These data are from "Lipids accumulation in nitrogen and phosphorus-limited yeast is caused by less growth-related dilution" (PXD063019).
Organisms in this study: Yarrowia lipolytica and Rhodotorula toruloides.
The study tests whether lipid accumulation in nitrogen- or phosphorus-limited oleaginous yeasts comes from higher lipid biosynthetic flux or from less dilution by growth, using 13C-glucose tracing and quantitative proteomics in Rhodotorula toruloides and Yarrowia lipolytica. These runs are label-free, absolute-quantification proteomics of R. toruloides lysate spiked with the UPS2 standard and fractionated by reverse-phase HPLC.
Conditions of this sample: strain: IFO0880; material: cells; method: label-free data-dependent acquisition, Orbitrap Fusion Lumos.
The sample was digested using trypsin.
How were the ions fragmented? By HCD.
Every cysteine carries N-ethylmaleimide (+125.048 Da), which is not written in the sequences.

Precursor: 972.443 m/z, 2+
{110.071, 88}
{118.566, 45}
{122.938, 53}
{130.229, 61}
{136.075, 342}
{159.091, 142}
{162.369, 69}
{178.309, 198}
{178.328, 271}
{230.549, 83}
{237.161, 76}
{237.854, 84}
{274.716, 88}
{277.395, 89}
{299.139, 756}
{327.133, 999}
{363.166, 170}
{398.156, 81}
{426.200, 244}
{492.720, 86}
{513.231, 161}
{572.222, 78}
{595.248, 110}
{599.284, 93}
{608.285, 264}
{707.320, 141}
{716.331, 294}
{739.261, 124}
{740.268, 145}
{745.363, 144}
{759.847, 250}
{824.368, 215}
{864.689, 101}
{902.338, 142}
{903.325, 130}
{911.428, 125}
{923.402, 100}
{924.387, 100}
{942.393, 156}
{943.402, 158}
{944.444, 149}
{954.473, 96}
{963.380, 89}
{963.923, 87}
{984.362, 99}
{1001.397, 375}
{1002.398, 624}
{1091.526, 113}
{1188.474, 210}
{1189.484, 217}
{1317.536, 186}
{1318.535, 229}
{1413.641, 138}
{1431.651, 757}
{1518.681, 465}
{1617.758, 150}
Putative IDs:
  YYVSPDQFAQHPLYES, very strong
Modified residues: none | Chemical formula: C91H122N20O28 | Monoisotopic mass: 1942.8737 Da | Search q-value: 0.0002 | Precursor neutral mass: 1942.871 Da | Residues the ladder does not order: P5-Q7, A9-H11, P12-L13, Y14-S16
Fragment annotation:
110.071	imm H
136.075	imm Y
299.139	a2
327.133	b2
398.156	y3
426.200	b3
513.231	b4
608.285	y5
707.320	y12-H2O++
716.331	y12++
759.847	y13++
944.444	y8
963.923	parent-NH3++
1091.526	y9
1413.641	y12-H2O
1431.651	y12
1518.681	y13
1617.758	y14